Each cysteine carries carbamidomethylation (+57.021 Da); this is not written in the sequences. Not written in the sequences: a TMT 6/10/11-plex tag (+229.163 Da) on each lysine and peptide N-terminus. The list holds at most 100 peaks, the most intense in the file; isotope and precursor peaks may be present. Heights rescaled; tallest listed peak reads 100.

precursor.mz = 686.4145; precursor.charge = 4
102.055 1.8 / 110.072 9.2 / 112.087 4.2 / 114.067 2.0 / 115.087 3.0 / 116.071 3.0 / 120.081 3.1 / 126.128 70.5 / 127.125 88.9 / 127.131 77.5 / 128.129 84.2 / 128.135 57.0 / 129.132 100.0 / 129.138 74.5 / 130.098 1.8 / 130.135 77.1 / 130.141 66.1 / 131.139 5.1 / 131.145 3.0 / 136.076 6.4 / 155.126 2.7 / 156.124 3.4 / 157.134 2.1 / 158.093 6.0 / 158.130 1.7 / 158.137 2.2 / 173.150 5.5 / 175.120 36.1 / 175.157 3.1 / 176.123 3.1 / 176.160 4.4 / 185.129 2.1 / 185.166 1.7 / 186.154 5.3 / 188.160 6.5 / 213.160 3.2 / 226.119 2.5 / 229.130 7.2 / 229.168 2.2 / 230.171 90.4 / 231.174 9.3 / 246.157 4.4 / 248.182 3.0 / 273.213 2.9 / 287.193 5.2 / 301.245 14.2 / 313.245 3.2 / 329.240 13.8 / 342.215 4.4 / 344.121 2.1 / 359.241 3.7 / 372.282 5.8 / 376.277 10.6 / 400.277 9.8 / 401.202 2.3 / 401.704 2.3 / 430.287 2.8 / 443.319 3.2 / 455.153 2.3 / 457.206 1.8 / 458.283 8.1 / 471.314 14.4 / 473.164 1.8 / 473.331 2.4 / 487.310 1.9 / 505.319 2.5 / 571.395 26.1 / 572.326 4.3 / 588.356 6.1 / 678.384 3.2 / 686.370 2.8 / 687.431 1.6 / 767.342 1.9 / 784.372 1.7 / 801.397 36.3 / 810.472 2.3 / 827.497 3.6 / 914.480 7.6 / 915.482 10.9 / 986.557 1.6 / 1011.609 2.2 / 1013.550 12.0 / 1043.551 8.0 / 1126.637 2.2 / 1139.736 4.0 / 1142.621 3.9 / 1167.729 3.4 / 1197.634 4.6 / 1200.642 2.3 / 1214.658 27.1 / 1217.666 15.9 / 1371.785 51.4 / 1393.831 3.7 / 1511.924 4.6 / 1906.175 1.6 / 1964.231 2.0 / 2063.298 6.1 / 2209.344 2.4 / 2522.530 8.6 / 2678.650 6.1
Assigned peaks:
102.06 → immonium E
126.13 → tag reporter
127.13 → tag reporter
127.13 → tag reporter
128.13 → tag reporter
128.14 → tag reporter
129.13 → tag reporter
129.14 → tag reporter
130.14 → tag reporter
130.14 → tag reporter
131.14 → tag reporter
131.15 → tag reporter
230.17 → whole tag
231.17 → whole tag+i
287.19 → b1
372.28 → a2
376.28 → y1
400.28 → b2
443.32 → a3
471.31 → b3
487.31 → y2-18
505.32 → y2
588.36 → y3-64
810.47 → b6
1139.74 → a7
1167.73 → b7
1393.83 → b9
1511.92 → y9-64
Match: GLAPQNKPELQKVM[+15.9949]EK
ID confidence: probable
Modified residues: oxidation on M14
Calculated monoisotopic mass: 2741.6285 Da
Precursor mass error: +0.1 ppm
Explained intensity: 65%
Backbone bonds with an ion: 8 of 15
Source protein: Protein FAM107B (FAM107B, Q9H098)
Species: Homo sapiens
Neutral mass: 2741.629 Da
Order taken from the database: P4-N6, P8-E9, L10-M14

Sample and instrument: Sample source (organism): Homo sapiens. Recorded for this sample: strain: iPSC line with NKX2-1 GFP and SFTPC tdTomato reporters; material: iPSC-derived alveolar epithelial type 2 cells; genotype: doxycycline-inducible KRAS G12D in AAVS1; extract: whole proteome; tmt mix: doxycycline vs vehicle. Digestion was done with trypsin. Measurements were performed with Q Exactive HF-X as the instrument. Multiply charged fragments may be listed at their singly charged m/z, since the data were charge-deconvoluted.